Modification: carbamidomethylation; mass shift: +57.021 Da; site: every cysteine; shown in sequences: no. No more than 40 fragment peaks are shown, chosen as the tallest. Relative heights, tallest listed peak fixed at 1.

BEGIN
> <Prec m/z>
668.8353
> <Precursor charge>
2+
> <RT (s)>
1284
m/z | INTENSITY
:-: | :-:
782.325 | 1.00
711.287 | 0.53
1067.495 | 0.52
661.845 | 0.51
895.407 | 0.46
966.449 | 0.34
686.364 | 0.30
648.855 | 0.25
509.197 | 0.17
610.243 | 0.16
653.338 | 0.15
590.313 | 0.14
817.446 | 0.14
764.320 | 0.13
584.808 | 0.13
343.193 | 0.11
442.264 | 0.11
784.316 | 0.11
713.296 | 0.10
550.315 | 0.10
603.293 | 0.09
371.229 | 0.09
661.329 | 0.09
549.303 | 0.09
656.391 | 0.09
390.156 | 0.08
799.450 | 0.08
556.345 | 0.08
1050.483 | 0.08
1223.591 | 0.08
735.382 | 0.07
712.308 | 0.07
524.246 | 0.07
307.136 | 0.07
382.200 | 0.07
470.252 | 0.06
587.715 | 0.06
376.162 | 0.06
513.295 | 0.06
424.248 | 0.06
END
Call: IGVTAIATTSDCK [confident]
Mods: only the fixed ones
Monoisotopic mass: 1335.6704 Da
Mass error: -10.7 ppm
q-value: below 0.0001
Neutral mass: 1335.656 Da
Interpreted peaks: 307.136: y2, 371.229: b4, 424.248: b5-H2O, 442.264: b5, 509.197: y4, 603.293: y12-H2O²⁺, 610.243: y5, 711.287: y6, 764.320: y7-H2O, 782.325: y7, 895.407: y8, 966.449: y9, 1050.483: y10-NH3, 1067.495: y10, 1223.591: y12

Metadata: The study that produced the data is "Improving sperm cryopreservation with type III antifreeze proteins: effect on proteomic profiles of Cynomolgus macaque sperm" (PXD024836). Experimental condition: organism: Macaca fascicularis; material: sperm. Proteolysis: trypsin. Acquisition was done on timsTOF Pro.